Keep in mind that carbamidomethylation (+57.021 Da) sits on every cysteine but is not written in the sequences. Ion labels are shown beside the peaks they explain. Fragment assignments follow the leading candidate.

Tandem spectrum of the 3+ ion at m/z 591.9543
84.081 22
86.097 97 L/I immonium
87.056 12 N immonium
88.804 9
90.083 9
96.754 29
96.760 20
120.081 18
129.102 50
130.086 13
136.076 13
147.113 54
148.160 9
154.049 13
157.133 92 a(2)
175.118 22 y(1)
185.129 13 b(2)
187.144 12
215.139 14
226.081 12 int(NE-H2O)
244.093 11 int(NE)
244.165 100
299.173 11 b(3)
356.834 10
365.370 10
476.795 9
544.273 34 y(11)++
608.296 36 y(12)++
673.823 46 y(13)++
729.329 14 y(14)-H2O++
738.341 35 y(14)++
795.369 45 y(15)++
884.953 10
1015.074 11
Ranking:
1) ALNEMQGASGCGGRPIR 0.90
Modified residues: only the fixed ones
Calculated mass: 1772.8410 Da
Mass error: +0.0 ppm
Share of listed intensity explained: 52%
Bond coverage: 6 of 16
Protein match: tRNA selenocysteine-associated protein 1 (TRIADDRAFT_57967, B3S287)
Neutral mass: 1772.841 Da

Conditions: Taxon: Trichoplax sp. H2. The sample: material: whole animals. The protein sample was treated with trypsin for digestion. Run on Q Exactive, fragmented with HCD.